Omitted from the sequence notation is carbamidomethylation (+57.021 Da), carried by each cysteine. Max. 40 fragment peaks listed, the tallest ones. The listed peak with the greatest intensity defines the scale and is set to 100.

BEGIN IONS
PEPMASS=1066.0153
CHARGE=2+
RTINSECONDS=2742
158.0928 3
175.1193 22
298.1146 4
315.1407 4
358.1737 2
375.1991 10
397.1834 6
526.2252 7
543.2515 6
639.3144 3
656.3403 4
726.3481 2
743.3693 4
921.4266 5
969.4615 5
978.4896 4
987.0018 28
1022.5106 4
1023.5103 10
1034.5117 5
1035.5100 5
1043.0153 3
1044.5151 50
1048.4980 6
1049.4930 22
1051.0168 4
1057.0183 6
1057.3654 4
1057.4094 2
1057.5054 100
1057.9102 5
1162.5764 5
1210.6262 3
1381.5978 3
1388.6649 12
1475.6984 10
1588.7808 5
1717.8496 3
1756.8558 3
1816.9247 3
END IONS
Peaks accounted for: 175.12 = y1, 375.20 = y3, 921.43 = y9, 1034.51 = y10, 1162.58 = y11, 1388.66 = y13, 1475.70 = y14, 1588.78 = y15, 1717.85 = y16, 987.00 = y18 2+, 315.14 = b2, 543.25 = b4, 656.34 = b5, 743.37 = b6, 969.46 = b8, 1756.86 = b16, 158.09 = y1-NH3, 358.17 = y3-NH3, 978.49 = y18-NH3 2+, 298.11 = b2-NH3, 397.18 = b3-NH3, 526.23 = b4-NH3, 639.31 = b5-NH3, 726.35 = b6-NH3, 1057.02 = p-H2O 2+, 1057.51 = p-NH3 2+, 1035.51 = y10 isotope
Ranked matches: {"(carb)-DRVEISPEQLSAASTEAER": "almost certain"}
PTMs: carbamylation on the N-terminus
Elemental formula: C86H143N27O36
Theoretical neutral mass: 2130.0189 Da
Source protein: Lys-63-specific deubiquitinase BRCC36 (BRCC3, P46736)
Residues: 88-106
Observed mass: 2130.016 Da

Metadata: Sample origin: Homo sapiens. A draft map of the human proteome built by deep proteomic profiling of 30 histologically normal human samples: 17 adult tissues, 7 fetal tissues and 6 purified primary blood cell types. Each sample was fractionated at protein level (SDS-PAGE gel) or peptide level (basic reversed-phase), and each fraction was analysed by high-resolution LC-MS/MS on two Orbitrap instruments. Sample conditions: clinical group: histologically normal; time: adult; material: monocytes; extract: basic reversed-phase peptide fractionation; method: basic reversed-phase fractionation, LTQ Orbitrap Elite; fraction: 24. The protein sample was treated with trypsin for digestion. Fragmentation mode: HCD.